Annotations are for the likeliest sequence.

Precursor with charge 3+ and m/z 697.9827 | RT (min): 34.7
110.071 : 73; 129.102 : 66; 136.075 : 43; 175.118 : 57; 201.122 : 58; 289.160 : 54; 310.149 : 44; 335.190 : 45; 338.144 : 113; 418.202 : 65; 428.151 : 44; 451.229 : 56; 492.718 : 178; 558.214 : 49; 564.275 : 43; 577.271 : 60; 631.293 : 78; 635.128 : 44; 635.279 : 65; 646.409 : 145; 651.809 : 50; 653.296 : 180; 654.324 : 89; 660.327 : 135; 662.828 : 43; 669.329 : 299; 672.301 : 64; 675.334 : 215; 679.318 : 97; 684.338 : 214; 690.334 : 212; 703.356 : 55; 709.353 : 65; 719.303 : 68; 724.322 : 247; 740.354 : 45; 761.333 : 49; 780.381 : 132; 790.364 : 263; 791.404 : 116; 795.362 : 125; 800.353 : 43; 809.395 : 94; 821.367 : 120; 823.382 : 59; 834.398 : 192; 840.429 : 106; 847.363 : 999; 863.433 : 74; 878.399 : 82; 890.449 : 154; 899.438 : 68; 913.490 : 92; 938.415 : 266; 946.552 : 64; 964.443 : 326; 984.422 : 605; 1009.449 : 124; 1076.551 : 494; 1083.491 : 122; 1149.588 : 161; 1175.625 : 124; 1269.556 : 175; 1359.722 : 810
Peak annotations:
847.363 y7
984.422 y8
938.415 b9
724.322 b7
492.718 y8^2
1269.556 y11
1009.449 b10
1083.491 y9
821.367 y15^2
338.144 b3
631.293 y17^3
110.071 imm H
719.303 y5
635.279 y11^2
418.202 y3
823.382 b8
201.122 int. LS
175.118 y1
451.229 b4
289.160 y2
651.809 b13^2
310.149 a3
Interpretation: (ac)-ASHLSDAVDAVHGAWDENR
Reliability: 99%
PTMs: acetylation on the N-terminus
Formula: C88H130N28O32
Calculated monoisotopic mass: 2090.9406 Da
Matched intensity: 39%
Bond coverage: 14 of 18
Protein match: GDT1 family protein (PPAR00522_LOCUS2115, A0A7S0YAH0)
Location: 2-20
Order taken from the database: A1-S2, S5-A7, W15-D16

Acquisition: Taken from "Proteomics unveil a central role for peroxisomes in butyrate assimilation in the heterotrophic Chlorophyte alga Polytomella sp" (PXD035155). The sample material stems from Polytomella sp. SAG 198.80. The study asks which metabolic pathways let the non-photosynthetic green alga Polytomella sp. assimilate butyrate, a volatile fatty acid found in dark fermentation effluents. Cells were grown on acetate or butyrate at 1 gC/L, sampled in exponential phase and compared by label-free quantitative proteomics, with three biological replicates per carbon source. Conditions of this sample: strain: SAG 198.80; material: cells; medium: HAP medium with acetate (1 gC/L); time: exponential growth phase. The sample was digested using trypsin. Tandem mass spectra were obtained on Q Exactive HF.